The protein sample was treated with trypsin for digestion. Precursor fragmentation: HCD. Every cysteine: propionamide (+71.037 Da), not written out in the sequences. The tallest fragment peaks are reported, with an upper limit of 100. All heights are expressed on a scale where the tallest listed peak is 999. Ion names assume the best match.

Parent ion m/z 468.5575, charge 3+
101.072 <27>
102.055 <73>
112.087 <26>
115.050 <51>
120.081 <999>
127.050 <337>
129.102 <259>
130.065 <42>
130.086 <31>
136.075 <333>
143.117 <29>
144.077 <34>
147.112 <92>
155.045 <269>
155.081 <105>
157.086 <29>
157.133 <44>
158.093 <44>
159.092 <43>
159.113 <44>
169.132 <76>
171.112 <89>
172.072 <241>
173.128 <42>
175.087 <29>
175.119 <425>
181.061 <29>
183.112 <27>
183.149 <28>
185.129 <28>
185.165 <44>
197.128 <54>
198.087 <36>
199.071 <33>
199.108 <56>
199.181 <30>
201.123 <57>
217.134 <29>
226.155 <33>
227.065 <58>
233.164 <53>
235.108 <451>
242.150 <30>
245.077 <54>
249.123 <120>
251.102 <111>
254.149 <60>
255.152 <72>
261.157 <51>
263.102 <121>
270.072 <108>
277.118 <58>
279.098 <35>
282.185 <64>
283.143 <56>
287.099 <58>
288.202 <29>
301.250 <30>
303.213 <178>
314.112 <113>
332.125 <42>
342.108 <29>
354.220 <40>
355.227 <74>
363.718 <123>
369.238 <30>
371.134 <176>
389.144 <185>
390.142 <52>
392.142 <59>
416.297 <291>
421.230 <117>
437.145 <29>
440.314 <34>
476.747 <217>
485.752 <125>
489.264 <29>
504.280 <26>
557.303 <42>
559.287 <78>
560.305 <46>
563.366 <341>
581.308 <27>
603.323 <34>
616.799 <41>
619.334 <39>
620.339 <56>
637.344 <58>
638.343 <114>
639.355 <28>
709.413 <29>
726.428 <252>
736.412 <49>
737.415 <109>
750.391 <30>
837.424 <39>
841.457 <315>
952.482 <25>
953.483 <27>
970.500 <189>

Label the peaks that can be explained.
y1 = 175.119, y2 = 303.213, y3 = 416.297, y4 = 563.366, y4++ = 282.185, y5 = 726.428, y5++ = 363.718, y6 = 841.457, y6++ = 421.230, y7 = 970.500, y7++ = 485.752, y8++ = 559.287, y9++ = 616.799, b2 = 172.072, b3 = 287.099, y1-NH3 = 158.093, y7-H2O = 952.482, y7-H2O++ = 476.747, b2-NH3 = 155.045, b3-NH3 = 270.072, a2 = 144.077, internal ED-H2O = 227.065, internal FL-CO = 233.164, internal DF-CO = 235.108, internal ED = 245.077, internal FE-CO = 249.123, internal DY-CO = 251.102, internal FL = 261.157, internal DF = 263.102, internal FE = 277.118, internal DY = 279.098, internal DFE = 392.142, immonium E = 102.055, immonium R-NH3 = 112.087, immonium F = 120.081, immonium Y = 136.075, y7-H2O 13C = 953.483

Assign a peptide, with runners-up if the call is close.
GNDFEDYFLKR
ID confidence: 99%
Also possible: none in contention